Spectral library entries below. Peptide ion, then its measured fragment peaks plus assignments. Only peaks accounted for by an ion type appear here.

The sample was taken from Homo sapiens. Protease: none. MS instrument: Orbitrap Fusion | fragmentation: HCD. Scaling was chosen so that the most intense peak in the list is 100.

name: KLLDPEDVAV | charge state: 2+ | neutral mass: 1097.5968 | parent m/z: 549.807
m/z,intensità [%],assegnazione
84.045,14,imm. E-H2O
84.081,79,imm. K-NH3
86.097,96,imm. L/I
102.055,9,imm. E
118.087,65,y1+
171.113,8,y2-H2O+
189.125,64,y2+
199.108,6,PE-CO internal
213.088,9,DP internal
227.104,10,PE internal
342.132,34,DPE internal
355.273,10,b3+
441.201,6,PEDV internal
455.752,20,b8++
457.159,9,DPED internal
470.301,33,b4+
491.270,72,b9++
540.804,15,parent-H2O++
629.318,9,y6+
696.397,7,b6+
811.426,68,b7+
910.495,100,b8+
981.532,79,b9+
Probability correct: 99%